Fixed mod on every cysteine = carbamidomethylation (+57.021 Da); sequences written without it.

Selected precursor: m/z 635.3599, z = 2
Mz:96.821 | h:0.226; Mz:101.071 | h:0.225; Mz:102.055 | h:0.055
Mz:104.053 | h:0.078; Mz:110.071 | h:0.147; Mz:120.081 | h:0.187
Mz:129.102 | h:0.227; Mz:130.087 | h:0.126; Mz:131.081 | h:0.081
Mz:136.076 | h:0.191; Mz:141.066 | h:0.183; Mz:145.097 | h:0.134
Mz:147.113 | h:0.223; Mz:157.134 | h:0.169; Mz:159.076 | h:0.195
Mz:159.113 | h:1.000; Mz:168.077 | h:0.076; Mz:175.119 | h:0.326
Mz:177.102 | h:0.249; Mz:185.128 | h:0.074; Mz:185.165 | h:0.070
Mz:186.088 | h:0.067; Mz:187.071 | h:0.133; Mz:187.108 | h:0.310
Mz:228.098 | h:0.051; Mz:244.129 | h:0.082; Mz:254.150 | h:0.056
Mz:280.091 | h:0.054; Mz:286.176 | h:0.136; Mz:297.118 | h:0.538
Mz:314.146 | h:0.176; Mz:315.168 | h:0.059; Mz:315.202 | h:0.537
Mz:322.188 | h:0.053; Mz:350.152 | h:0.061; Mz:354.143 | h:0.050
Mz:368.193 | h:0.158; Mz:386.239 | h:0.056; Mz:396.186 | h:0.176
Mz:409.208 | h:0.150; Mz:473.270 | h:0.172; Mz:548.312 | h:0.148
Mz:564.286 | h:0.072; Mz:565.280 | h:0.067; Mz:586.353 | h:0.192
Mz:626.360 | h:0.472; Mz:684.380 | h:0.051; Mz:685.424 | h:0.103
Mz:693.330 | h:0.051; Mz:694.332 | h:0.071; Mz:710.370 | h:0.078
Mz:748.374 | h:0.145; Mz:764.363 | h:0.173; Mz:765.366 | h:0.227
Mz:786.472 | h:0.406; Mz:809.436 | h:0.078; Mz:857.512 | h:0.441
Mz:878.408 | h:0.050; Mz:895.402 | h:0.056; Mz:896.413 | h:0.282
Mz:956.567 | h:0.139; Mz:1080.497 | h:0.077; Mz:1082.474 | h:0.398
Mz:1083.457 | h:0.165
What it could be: {"QGQVATVLSAPAK": "very strong"}
Calculated monoisotopic mass: 1268.7089 Da
Error: -2.8 ppm
Share of listed intensity explained: 39%
Bond coverage: 10 of 12
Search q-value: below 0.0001
Source protein: Bifunctional aspartokinase/homoserine dehydrogenase 1 (thrA, P00561)
Species: Escherichia coli
Measured neutral mass: 1268.705 Da
What each peak is: 147.113 [y1], 315.202 [y3], 386.239 [y4], 473.270 [y5], 586.353 [y6], 685.424 [y7], 786.472 [y8], 857.512 [y9], 956.567 [y10], 186.088 [b2], 314.146 [b3], 129.102 [y1-H2O], 130.087 [y1-NH3], 168.077 [b2-H2O], 297.118 [b3-NH3], 396.186 [b4-NH3], 101.071 [a1], 626.360 [p-H2O²⁺]

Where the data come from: This one is from Escherichia coli. Sample details: strain: K-12; material: cell pellet; medium: M9 minimal medium with glucose. The peptides result from digestion with trypsin. Data were collected with HCD fragmentation on Q Exactive Plus.